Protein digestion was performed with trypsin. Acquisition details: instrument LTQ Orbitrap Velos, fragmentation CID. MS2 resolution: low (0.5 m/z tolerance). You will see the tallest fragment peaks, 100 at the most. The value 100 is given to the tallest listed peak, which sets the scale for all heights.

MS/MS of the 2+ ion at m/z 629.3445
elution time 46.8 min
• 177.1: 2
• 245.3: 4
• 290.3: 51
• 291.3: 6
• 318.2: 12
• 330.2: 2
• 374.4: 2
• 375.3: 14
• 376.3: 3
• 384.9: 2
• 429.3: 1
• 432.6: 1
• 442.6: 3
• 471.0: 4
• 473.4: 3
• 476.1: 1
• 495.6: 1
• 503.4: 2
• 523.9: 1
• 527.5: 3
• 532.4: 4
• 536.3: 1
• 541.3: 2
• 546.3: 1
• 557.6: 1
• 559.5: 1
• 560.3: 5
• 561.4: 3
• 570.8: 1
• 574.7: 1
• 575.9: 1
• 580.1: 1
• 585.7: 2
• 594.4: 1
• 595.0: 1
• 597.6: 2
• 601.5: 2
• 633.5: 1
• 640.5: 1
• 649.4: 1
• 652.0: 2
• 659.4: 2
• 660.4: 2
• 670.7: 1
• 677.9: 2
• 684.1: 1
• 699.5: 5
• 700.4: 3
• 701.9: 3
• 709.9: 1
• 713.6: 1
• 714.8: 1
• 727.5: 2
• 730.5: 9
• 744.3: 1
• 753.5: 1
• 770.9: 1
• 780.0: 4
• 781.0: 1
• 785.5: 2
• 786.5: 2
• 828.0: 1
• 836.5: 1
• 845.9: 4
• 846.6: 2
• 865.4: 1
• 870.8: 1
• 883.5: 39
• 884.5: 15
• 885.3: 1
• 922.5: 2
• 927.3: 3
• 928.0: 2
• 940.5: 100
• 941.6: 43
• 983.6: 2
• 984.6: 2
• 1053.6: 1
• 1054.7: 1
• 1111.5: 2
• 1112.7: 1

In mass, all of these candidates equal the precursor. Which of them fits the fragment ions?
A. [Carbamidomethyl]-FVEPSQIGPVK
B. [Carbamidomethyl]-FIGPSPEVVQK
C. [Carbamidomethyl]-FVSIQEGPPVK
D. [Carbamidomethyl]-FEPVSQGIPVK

B, which is [Carbamidomethyl]-FIGPSPEVVQK.

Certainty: 0.85
Fragment assignments: 374.4 y(3)+ | 473.4 y(4)+ | 699.5 y(6)+ | 883.5 y(8)+ | 940.5 y(9)+ | 471.0 y(9)++ | 527.5 y(10)++ | 318.2 b(2)+ | 375.3 b(3)+ | 884.5 b(8)+ | 1111.5 b(10)+ | 922.5 y(9)-H2O+ | 177.1 a(1)+ | 290.3 a(2)+ | 376.3 b(3)+ M+1 | 700.4 y(6)+ M+1 | 941.6 y(9)+ M+1 | 1112.7 b(10)+ M+1